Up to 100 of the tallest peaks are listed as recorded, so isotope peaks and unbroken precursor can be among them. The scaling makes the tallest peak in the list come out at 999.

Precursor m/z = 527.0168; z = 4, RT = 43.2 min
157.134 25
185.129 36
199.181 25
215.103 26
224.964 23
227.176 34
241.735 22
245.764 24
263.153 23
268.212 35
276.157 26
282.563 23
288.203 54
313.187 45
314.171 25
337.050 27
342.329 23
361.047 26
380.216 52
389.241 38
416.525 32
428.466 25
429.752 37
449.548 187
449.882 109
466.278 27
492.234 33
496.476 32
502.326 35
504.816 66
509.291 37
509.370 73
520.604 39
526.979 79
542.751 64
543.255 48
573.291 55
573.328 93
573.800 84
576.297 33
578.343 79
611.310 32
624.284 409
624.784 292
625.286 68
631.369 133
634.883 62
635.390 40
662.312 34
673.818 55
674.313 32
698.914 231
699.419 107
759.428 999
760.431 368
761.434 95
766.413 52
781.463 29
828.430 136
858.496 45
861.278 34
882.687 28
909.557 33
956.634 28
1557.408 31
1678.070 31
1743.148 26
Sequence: GHGQRTFGENYVQELLEK
ID confidence: 0.90
Other candidates: none found
Mods: none; Precursor error: +2.1 ppm; Backbone bonds with an ion: 7 of 17; Protein: Pyridoxal phosphate homeostasis protein (PLPBP, O94903); Protein's organism: Homo sapiens; Termini: one end was not made by the enzyme
Ion assignments: 199.181 internal-LL-CO, 227.176 internal-LL, 276.157 y2, 380.216 y6++, 389.241 y3, 416.525 b11+++, 429.752 y7++, 449.548 b12+++, 449.882 b12+++ iso1, 492.234 b13+++, 502.326 y4, 542.751 b10++, 543.255 b10++ iso1, 624.284 b11++, 624.784 b11++ iso1, 625.286 b11++ iso2, 631.369 y5, 673.818 b12++, 759.428 y6, 760.431 y6 iso1, 761.434 y6 iso2, 858.496 y7

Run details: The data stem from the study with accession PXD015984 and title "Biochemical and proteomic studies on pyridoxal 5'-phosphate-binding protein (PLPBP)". The sample originates from Homo sapiens. Experimental condition: treatment: DSSO cross-linking. Digest: trypsin. Setup: Orbitrap Fusion ETD, CID.